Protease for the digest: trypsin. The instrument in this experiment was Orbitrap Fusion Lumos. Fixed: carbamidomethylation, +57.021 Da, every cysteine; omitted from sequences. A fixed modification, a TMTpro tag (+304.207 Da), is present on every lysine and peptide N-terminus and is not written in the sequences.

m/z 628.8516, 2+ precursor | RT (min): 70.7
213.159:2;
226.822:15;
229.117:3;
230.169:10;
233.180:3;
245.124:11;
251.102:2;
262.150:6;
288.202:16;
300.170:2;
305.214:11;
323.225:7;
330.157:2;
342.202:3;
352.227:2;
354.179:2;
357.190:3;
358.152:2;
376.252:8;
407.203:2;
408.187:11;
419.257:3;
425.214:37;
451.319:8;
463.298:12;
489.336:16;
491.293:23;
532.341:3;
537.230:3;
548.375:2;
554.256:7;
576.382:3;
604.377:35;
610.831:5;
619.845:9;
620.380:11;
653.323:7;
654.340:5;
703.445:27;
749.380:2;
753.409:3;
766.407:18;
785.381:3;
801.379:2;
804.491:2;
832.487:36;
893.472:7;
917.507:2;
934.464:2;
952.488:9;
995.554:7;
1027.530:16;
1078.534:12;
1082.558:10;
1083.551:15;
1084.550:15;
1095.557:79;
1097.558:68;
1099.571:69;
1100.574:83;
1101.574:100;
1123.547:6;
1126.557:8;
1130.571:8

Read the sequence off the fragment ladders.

Precursor: m/z 628.8516; charge: 2+; neutral mass: 1255.689 Da.

y series, reading in from the C-terminus, initial value water plus a proton (19.018):
y2 262.150: +243.132 = a gap consistent with R + S
y3 425.214: +163.064 = Y
y4 554.256: +129.042 = E
y5 653.323: +99.067 = V
y6 766.407: +113.084 = L/I
From the last y ion up to MH+: 490.29 = W with the terminal +304.21

b ions, from the N-terminus, starting at a proton (1.007):
b1 491.293: +490.286 = W with the terminal +304.21
b2 604.377: +113.084 = L/I
b3 703.445: +99.068 = V
b4 832.487: +129.042 = E
b5 995.554: +163.067 = Y
How far from the last b ion to MH+ minus water? 243.13 = a gap consistent with R + S

Putting the steps together: WLVEY{243.132}. This is not a full sequence. Each L may be isoleucine.

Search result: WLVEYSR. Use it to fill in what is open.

Gap 243.132 -> SR (243.133)
The whole peptide comes to 1255.689 Da, against 1255.689 measured.

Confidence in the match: firm
Peak labels: 425.214 is y3, 832.487 is b4, 604.377 is b2, 703.445 is b3, 491.293 is b1, 766.407 is y6, 463.298 is a1, 245.124 is y2-NH3, 305.214 is cleaved tag, 408.187 is y3-NH3, 619.845 is p-H2O^2, 995.554 is b5, 554.256 is y4, 653.323 is y5, 262.150 is y2, 342.202 is int LVE, 576.382 is a2, 537.230 is y4-NH3, 804.491 is a4, 407.203 is y3-H2O, 749.380 is y6-NH3